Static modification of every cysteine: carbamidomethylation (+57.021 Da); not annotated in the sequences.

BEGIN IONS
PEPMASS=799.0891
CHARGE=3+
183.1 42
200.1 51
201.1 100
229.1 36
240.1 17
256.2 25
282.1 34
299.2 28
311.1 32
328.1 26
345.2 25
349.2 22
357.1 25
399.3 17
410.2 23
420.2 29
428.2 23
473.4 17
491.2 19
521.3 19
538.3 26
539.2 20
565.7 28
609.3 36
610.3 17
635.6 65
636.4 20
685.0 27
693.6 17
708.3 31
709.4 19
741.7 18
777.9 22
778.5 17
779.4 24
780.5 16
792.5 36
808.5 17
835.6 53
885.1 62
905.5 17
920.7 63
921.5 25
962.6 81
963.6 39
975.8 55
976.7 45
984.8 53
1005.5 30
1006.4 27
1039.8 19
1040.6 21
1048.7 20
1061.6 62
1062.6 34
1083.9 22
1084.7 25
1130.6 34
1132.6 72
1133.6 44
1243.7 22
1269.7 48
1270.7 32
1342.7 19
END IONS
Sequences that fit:
- EVAQQAVDADVHAVGISTLAAGHK(+8) (confident, 99%)
Modifications: a heavy SILAC label on K24; Elemental formula: C96[13C]6H167N29[15N]2O35; Theoretical neutral mass: 2394.2383 Da; Mass error: +3.0 ppm; Share of listed intensity explained: 58%; Bonds covered: 17 of 23
Explained peaks:
| m/z | ion |
|---|---|
| 201.1 | a2 |
| 229.1 | b2 |
| 282.1 | b3-H2O |
| 349.2 | y3 |
| 410.2 | b4-H2O |
| 420.2 | y4 |
| 428.2 | b4 |
| 491.2 | y5 |
| 538.3 | b5-H2O |
| 609.3 | b6-H2O |
| 610.3 | b6-H2O isotope |
| 635.6 | y13 2+ |
| 685.0 | y14 2+ |
| 708.3 | b7-H2O or b14-H2O 2+ |
| 777.9 | y16 2+ |
| 792.5 | y8 |
| 835.6 | y17 2+ |
| 885.1 | y18 2+ |
| 905.5 | y9 |
| 920.7 | y19 2+ |
| 962.6 | y10 |
| 963.6 | y10 isotope |
| 984.8 | y20 2+ |
| 1048.7 | y21 2+ |
| 1061.6 | y11 |
| 1062.6 | y11 isotope |
| 1083.9 | y22 2+ |
| 1132.6 | y12 |
| 1269.7 | y13 |
| 1270.7 | y13 isotope |

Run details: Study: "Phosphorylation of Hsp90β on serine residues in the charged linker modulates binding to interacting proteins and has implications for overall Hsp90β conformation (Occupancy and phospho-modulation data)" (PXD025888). Origin (species): Homo sapiens. MS used: Orbitrap Fusion. Fragment tolerance: 0.5 m/z.